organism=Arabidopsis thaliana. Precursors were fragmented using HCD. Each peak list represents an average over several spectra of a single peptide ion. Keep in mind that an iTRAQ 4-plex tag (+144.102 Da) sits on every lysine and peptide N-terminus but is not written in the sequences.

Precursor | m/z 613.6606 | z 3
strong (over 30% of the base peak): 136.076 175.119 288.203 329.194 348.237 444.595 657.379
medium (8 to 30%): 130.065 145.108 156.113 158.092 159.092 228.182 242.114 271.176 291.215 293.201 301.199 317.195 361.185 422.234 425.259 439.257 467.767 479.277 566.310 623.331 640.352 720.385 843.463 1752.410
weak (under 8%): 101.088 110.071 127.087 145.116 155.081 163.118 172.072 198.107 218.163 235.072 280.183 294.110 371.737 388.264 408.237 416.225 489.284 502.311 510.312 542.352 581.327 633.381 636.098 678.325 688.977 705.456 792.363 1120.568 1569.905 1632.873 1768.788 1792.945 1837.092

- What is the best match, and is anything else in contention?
  #1 TDKPFGINGSMDLR (0.99)

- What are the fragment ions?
  145.108 [intact tag]; 158.092 [y1-NH3]; 175.119 [y1]; 218.163 [a1]; 271.176 [y2-NH3]; 288.203 [y2]; 317.195 [b3(2+)]; 361.185 [b2]; 439.257 [b5(2+)]; 467.767 [b6(2+)]; 581.327 [b8(2+)]; 633.381 [b3]; 678.325 [y6]; 792.363 [y7]

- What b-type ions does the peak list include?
  b2, b3, b5, b6 and b8.

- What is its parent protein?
  Photosystem II 10 kDa polypeptide, chloroplastic (PSBR, P27202), residues 49 to 62.